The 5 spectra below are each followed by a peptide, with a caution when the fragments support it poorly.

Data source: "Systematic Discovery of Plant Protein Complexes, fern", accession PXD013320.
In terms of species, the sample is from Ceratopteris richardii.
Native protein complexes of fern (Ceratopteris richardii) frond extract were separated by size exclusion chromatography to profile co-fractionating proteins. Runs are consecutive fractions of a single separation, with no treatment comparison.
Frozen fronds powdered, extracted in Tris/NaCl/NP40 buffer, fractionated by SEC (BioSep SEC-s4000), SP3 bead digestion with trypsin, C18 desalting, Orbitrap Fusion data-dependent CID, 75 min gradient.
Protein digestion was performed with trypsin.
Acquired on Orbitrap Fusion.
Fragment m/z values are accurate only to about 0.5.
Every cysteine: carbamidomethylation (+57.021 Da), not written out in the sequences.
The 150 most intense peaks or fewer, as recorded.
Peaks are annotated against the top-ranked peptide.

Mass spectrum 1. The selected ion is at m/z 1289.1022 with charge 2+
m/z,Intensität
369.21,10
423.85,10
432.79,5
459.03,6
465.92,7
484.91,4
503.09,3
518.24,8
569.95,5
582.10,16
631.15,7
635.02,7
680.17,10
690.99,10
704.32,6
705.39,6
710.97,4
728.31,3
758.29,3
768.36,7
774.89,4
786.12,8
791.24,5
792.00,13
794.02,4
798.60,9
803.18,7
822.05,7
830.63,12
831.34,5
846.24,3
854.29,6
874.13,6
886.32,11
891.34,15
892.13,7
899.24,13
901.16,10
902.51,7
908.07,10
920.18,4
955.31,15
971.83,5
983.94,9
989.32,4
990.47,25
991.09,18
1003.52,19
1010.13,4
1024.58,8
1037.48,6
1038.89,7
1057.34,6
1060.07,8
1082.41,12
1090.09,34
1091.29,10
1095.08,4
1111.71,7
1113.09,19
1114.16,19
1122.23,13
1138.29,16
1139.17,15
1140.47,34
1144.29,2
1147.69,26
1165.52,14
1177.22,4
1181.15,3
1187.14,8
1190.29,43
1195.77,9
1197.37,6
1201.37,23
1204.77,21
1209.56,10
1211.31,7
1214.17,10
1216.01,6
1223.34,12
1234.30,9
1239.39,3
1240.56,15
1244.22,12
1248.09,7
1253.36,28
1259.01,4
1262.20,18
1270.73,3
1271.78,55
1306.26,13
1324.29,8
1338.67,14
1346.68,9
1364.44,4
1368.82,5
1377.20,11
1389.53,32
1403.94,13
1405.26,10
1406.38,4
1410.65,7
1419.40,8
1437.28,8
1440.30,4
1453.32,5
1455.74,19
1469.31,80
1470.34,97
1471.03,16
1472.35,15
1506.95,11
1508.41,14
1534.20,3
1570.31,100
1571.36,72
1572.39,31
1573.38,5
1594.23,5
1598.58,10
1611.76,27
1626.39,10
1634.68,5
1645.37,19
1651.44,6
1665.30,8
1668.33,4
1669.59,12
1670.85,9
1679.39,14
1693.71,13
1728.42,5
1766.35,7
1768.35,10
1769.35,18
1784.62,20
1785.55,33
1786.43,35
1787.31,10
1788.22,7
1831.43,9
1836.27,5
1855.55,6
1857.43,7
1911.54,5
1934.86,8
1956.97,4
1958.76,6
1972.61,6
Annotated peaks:
1570.31: y14
1469.31: y13
1571.36: y14 isotope
1784.62: y16 or b17
1122.23: y10
1669.59: y15
1209.56: y11
908.07: b9
369.21: b4-H2O
680.17: y6
1855.55: y17
989.32: b10-H2O
846.24: y8-H2O
Assignment: SVSIDGYADVTPYSEEALM(ox)EAVSK
Conf.: about even

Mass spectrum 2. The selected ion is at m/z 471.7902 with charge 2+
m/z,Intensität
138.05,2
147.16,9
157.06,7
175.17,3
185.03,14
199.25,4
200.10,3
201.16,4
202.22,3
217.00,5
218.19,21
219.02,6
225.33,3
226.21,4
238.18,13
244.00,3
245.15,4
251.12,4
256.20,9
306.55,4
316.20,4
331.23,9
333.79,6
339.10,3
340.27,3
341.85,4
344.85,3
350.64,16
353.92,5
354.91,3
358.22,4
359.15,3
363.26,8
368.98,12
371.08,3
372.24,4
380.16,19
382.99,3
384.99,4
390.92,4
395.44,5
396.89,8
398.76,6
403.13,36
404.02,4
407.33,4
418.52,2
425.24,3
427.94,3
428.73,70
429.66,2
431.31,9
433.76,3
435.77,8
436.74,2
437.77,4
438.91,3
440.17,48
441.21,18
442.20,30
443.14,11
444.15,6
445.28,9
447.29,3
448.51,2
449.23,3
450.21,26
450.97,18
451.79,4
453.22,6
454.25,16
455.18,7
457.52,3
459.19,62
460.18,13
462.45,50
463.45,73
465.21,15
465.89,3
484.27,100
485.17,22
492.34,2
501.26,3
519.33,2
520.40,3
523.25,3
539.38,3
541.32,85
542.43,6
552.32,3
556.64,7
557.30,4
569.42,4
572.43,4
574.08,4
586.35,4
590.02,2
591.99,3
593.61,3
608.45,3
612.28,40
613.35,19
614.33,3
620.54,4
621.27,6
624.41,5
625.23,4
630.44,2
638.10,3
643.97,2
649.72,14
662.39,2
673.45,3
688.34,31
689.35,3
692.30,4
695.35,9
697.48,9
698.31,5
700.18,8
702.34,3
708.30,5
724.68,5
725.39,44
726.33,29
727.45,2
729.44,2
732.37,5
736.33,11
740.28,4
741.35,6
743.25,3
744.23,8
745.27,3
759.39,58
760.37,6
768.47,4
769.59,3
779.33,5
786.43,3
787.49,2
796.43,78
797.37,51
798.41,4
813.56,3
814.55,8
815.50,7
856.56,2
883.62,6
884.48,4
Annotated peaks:
484.27: b4
796.43: b7
459.19: y4
797.37: b7 isotope
462.45: parent-H2O^2+
725.39: b6
612.28: b5
485.17: b4 isotope
218.19: y2
613.35: b5 isotope
460.18: y4 isotope
147.16: y1
331.23: y3
363.26: b6^2+
786.43: y7
Assignment: RLVDQLAK
Conf.: highly likely
Monoisotopic mass: 941.5658 Da; Share of listed intensity explained: 32%; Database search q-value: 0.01; Source protein: Carboxypeptidase (KP509_19G022500, A0A8T2SKH3); Location: 398-405; Taxon: Ceratopteris richardii

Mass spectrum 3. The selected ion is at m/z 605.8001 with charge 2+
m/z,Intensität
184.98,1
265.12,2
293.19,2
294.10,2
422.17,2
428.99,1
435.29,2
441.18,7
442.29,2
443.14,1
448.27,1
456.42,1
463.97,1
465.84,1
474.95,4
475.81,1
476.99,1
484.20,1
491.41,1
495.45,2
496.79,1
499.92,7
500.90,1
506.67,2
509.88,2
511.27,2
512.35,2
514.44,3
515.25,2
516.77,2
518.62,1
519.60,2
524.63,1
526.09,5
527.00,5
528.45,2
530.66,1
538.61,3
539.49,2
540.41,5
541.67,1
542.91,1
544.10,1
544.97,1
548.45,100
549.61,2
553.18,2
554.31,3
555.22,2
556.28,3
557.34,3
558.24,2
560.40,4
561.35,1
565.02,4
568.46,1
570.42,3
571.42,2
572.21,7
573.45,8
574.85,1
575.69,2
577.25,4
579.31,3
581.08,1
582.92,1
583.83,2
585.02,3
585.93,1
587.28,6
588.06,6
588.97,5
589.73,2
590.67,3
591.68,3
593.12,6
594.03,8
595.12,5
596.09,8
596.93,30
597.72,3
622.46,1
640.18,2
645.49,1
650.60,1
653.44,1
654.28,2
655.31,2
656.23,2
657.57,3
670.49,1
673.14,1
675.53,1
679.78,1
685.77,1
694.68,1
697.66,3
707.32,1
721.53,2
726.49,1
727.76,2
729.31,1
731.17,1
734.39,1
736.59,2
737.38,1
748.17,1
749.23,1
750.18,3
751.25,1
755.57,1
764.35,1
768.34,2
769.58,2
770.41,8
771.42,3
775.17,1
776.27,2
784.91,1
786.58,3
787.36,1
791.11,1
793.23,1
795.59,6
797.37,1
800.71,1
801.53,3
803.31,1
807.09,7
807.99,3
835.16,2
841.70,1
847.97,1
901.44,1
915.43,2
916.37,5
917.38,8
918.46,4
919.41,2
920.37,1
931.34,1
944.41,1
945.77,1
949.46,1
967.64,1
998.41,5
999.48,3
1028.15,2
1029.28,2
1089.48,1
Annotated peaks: none made
Assignment: no reliable match

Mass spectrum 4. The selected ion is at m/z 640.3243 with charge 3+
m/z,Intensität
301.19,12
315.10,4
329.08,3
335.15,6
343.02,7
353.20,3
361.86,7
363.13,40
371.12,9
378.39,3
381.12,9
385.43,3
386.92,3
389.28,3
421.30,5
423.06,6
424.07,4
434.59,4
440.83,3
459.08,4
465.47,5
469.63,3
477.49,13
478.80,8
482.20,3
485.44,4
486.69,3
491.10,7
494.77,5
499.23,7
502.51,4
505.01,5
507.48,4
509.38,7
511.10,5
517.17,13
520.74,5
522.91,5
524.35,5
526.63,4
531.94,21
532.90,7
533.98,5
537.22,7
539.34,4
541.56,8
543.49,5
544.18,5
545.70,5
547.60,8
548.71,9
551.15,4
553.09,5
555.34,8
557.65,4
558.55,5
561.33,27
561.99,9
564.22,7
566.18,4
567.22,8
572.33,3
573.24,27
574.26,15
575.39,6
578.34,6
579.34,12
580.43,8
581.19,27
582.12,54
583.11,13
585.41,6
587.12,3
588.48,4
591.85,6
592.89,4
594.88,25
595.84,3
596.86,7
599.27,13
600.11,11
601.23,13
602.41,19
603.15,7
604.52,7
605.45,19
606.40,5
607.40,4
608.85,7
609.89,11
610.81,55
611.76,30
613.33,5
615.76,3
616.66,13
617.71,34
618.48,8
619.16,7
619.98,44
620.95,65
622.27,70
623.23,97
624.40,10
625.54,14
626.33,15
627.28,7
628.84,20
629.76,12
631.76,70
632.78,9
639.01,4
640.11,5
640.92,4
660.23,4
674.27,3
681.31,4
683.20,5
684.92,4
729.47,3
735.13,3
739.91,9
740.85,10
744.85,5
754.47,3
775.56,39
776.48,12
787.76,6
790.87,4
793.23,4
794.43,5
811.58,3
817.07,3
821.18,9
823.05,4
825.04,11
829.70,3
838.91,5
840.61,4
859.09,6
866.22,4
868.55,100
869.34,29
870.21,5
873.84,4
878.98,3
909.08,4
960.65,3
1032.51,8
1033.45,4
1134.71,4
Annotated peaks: none made
Assignment: unassigned

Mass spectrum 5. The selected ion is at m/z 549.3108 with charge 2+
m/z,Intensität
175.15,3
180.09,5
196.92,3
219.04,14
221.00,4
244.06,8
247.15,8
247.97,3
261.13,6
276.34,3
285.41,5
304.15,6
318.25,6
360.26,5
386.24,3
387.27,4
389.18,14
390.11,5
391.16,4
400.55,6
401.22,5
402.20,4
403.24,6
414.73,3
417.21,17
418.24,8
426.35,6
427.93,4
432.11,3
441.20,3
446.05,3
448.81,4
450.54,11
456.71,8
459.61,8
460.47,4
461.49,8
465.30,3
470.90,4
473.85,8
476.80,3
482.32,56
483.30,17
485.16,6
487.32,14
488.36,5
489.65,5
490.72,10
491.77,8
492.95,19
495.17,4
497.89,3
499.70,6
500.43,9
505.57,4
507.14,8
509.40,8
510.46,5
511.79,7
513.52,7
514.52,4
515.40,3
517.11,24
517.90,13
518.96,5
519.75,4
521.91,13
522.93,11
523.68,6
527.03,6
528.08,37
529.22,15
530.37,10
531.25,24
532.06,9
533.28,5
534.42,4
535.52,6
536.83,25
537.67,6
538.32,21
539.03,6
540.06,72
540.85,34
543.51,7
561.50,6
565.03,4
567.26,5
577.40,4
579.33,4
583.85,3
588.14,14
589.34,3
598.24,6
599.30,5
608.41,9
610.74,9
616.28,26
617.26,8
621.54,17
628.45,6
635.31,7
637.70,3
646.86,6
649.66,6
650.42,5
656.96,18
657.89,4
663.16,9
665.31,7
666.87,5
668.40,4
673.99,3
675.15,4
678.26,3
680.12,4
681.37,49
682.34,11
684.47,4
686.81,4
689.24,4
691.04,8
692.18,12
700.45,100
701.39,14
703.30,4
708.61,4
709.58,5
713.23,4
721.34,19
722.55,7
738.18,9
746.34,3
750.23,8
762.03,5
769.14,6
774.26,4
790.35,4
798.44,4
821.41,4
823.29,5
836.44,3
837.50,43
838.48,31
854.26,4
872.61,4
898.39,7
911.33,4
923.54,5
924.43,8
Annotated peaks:
540.06: parent-H2O^2+
482.32: y4
681.37: y6
837.50: y8
616.28: b6
492.95: y9^2+
417.21: b4
483.30: y4 isotope
389.18: a4
682.34: y6 isotope
617.26: b6 isotope
261.13: b2
923.54: b9
465.30: y4-NH3
175.15: y1
Assignment: IM(ox)GVQAPPIR
Conf.: more likely than not